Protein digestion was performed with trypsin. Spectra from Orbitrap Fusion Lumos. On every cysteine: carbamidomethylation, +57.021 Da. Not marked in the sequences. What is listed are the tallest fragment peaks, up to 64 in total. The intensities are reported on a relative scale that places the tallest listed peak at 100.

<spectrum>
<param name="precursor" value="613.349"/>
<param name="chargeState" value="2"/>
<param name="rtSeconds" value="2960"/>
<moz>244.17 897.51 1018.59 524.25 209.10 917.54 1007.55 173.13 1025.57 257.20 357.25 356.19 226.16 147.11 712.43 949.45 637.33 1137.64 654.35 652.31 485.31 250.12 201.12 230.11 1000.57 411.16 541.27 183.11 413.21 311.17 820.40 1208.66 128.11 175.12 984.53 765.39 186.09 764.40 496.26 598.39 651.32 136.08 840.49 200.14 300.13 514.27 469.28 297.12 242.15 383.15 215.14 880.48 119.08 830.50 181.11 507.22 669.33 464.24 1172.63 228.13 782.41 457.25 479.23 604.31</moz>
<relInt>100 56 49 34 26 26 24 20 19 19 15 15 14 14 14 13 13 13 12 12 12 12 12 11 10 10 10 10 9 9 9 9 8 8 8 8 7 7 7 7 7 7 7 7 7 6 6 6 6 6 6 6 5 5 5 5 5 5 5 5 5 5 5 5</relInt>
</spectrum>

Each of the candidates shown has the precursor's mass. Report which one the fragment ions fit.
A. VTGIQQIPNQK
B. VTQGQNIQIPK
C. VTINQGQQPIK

B, peptide VTQGQNIQIPK. Count the b and y ions that match: 3 for A, 10 for B and 5 for C.

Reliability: 0.99
Identified fragments: 147.11 y1+, 244.17 y2+, 357.25 y3+, 485.31 y4+, 598.39 y5+, 712.43 y6+, 840.49 y7+, 897.51 y8+, 1025.57 y9+, 201.12 b2+, 226.16 y2-H2O+, 880.48 y8-NH3+, 183.11 b2-H2O+, 311.17 b3-H2O+, 496.26 b5-H2O+, 173.13 a2+, 300.13 internal GQN, 356.19 internal QNI, 413.21 internal GQNI, 469.28 internal NIQI